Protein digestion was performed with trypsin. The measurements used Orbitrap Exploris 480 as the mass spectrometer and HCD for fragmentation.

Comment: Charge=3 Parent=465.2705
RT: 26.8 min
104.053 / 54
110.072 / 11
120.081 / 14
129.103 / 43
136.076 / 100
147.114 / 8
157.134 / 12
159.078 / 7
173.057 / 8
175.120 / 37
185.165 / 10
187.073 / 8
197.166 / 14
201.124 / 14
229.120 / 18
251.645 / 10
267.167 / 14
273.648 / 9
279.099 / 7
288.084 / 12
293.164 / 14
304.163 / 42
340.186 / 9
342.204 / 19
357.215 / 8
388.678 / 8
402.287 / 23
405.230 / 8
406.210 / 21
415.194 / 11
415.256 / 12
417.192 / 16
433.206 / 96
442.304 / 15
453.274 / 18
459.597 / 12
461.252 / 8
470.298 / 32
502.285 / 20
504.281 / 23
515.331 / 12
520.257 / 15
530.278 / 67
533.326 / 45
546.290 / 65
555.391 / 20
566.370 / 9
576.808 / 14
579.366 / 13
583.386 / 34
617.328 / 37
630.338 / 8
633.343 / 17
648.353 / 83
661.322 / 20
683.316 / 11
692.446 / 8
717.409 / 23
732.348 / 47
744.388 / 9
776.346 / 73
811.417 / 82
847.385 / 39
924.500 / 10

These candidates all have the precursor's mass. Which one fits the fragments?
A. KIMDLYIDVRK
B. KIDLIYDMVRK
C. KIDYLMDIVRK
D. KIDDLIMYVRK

B, namely KIDLIYDMVRK. The b and y ion matches total 5 for A, 14 for B, 6 for C and 7 for D.

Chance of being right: 0.99
Fragment ions: 147.114 y1 | 402.287 y3 | 533.326 y4 | 267.167 y4 2+ | 648.353 y5 | 811.417 y6 | 406.210 y6 2+ | 924.500 y7 | 576.808 y9 2+ | 633.343 y10 2+ | 357.215 b3 | 470.298 b4 | 583.386 b5 | 546.290 b9 2+ | 129.103 y1-H2O | 630.338 y5-H2O | 340.186 b3-NH3 | 453.274 b4-NH3 | 442.304 a4 | 555.391 a5 | 459.597 parent-NH3 3+ | 201.124 internal-ID-CO | 229.120 internal-ID | 279.099 internal-YD | 342.204 internal-IDL | 104.053 immonium M | 136.076 immonium Y